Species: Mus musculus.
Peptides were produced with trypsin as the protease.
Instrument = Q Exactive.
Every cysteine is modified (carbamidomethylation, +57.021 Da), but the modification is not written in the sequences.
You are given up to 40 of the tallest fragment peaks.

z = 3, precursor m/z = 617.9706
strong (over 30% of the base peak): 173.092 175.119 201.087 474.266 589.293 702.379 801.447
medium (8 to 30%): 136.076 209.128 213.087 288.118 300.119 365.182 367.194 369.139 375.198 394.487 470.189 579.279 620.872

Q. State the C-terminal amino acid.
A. The residue is arginine (R).

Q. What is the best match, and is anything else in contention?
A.
  AESYPDSSTLVIDVAER (99%)

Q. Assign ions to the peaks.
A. {"y6": 702.38, "y5": 589.29, "y4": 474.27, "y7": 801.45, "b2": 201.09, "a2": 173.09, "y1": 175.12, "immonium Y": 136.08, "b3": 288.12, "internal PDS": 300.12, "internal PD": 213.09, "y3": 375.20}

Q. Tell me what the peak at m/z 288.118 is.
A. m/z 288.118 is due to b3, that is, the first 3 residues (AES), charge 1+.

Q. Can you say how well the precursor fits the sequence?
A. The theoretical m/z is 617.9705, which gives an error of +0.1 ppm.

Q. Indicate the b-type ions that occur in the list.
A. b2 and b3.